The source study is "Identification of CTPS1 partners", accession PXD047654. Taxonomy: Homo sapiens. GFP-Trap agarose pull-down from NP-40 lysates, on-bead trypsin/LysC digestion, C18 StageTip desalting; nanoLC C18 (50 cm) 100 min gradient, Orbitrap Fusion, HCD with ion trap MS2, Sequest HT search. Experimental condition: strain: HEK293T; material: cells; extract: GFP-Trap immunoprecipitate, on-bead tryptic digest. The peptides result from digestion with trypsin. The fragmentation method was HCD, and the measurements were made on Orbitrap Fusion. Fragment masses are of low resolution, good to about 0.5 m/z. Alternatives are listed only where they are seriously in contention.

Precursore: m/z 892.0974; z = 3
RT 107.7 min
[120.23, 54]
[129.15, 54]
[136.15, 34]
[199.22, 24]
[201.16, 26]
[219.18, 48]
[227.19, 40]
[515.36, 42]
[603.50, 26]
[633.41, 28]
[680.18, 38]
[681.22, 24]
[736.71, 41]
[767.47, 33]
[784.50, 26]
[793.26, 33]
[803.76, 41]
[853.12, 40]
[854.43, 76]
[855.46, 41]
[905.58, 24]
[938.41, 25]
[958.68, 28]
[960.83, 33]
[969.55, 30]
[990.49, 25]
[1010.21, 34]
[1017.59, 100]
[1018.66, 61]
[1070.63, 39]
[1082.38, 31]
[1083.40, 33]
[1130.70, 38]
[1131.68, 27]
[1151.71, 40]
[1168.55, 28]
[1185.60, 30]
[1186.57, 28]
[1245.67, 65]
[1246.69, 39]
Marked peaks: 767.47 is y5 | 854.43 is y6 | 1017.59 is y7 | 1130.70 is y8 | 1245.67 is y9 | 680.18 is y10²⁺ | 736.71 is y11²⁺ | 958.68 is b10 | 1185.60 is b13-H2O | 120.23 is Imm-F | 136.15 is Imm-Y | 855.46 is y6 isotope | 1018.66 is y7 isotope | 1131.68 is y8 isotope | 1186.57 is b13-H2O isotope | 1246.69 is y9 isotope
Peptide: ATGATQQDANASSLLDIYSFW[Dioxidation]LNR
Probability: 0.35
Precursor neutral mass: 2673.270 Da